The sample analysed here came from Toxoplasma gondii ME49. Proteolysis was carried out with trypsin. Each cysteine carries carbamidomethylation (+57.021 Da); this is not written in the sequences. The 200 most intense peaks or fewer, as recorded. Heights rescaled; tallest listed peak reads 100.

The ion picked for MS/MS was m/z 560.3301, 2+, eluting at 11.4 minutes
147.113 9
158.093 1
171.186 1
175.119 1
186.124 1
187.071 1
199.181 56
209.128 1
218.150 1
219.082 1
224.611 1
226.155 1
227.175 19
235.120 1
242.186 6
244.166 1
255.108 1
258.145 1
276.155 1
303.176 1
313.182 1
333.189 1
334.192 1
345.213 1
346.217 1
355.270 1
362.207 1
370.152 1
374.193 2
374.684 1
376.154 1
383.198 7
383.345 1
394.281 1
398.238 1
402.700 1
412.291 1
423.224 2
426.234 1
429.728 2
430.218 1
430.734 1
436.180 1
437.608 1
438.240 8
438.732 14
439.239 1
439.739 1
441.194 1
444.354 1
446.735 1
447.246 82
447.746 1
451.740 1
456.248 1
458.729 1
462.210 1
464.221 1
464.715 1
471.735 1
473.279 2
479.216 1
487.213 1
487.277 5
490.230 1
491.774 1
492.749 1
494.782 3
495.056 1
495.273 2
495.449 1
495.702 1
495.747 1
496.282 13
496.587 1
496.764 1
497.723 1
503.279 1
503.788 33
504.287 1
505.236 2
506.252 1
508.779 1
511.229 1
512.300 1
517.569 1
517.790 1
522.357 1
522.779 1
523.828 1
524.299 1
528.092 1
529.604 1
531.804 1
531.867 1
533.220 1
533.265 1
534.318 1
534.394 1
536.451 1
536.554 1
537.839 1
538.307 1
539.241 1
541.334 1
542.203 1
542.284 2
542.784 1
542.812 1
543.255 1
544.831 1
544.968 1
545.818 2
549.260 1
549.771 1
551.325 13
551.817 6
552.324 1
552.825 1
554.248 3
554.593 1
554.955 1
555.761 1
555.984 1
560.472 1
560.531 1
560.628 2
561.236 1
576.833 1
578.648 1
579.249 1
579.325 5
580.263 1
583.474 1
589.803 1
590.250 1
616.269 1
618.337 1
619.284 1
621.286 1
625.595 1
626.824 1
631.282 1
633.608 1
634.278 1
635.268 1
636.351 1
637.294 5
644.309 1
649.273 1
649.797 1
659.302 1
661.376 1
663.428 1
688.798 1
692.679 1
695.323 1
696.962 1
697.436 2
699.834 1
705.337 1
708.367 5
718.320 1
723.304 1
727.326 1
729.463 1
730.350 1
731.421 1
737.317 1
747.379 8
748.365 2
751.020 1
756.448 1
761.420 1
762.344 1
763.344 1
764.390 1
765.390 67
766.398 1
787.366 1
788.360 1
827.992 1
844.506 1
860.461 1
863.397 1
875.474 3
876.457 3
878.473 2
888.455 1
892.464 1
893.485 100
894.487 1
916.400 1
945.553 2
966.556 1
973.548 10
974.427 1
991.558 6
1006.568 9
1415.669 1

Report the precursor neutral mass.
That works out to 1118.646 Da: (m/z − 1.00728) × 2.

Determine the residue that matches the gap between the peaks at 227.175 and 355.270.
Taking the difference yields 128.095, in agreement with lysine (K), residue mass 128.095.

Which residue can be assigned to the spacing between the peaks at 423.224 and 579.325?
For a gap of 156.101, the match is arginine (R), with residue mass 156.101.

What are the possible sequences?
* IIKGERFEK 99%

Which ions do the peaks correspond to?
147.11 y1 | 186.12 int KG | 187.07 int GE | 199.18 a2 | 227.18 b2 | 242.19 int IK | 258.15 y2-H2O | 276.16 y2 | 355.27 b3 | 374.19 y6-H2O²⁺ | 374.68 y6-NH3²⁺ | 383.20 y6²⁺ | 394.28 b4-H2O | 412.29 b4 | 423.22 y3 | 438.24 y7-H2O²⁺ | 438.73 y7-NH3²⁺ | 447.25 y7²⁺ | 447.75 y7²⁺ isotope | 487.28 b8²⁺ | 494.78 y8-H2O²⁺ | 495.27 y8-NH3²⁺ | 503.79 y8²⁺ | 504.29 y8²⁺ isotope | 541.33 b5 | 551.33 precursor-H2O²⁺ | 551.82 precursor-NH3²⁺ | 552.32 precursor-NH3²⁺ isotope | 579.33 y4 | 697.44 b6 | 708.37 y5 | 747.38 y6-H2O | 748.37 y6-NH3 | 765.39 y6 | 766.40 y6 isotope | 844.51 b7 | 875.47 y7-H2O | 876.46 y7-NH3 | 893.49 y7 | 894.49 y7 isotope | 945.55 a8 | 973.55 b8 | 1006.57 y8

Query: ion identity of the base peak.
The peak at m/z 893.485 is assigned to y7, which represents the last 7 residues (KGERFEK), charge 1+.

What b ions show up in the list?
b2, b3, b4, b5, b6, b7 and b8.

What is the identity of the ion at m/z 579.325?
It is y4 at m/z 579.325: the last 4 residues (RFEK), charge 1+.

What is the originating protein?
Splicing factor Cactin (TGME49_244380, S8GPP8), residues 188 to 196.